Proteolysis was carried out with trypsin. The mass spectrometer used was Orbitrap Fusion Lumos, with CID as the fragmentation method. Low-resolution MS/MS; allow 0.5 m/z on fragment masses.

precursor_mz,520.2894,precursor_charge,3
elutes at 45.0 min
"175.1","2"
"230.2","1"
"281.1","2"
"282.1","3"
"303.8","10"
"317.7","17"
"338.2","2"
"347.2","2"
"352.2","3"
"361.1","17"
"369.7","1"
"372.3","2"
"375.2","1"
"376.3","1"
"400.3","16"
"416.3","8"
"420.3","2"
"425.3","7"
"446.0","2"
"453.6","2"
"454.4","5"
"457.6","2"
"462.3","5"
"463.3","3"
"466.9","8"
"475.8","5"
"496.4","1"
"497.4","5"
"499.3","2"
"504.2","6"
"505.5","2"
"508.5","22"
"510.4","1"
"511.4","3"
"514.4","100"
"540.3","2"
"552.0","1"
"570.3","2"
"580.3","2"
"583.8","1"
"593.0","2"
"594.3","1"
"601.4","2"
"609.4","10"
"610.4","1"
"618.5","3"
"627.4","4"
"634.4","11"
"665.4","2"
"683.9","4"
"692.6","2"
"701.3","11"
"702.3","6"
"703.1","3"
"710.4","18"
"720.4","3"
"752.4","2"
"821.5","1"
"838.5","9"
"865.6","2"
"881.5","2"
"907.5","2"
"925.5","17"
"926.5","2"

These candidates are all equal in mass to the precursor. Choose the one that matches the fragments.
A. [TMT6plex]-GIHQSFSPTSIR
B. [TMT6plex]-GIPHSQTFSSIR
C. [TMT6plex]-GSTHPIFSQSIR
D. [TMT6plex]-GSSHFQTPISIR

B fits best.

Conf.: 0.99
Matched peaks: b4 2+ (317.7) | b5 2+ (361.1) | b2 (400.3) | b6-H2O 2+ (416.3) | y8-H2O 2+ (454.4) | y4 (462.3) | b7-H2O 2+ (466.9) | b7 2+ (475.8) | b3 (497.4) | prec-H2O 3+ (514.4) | y10 2+ (580.3) | b9 2+ (593.0) | y5 (609.4) | y5 isotope (610.4) | b4 (634.4) | b11-H2O 2+ (683.9) | y6 (710.4) | y7 (838.5) | y8 (925.5) | y8 isotope (926.5)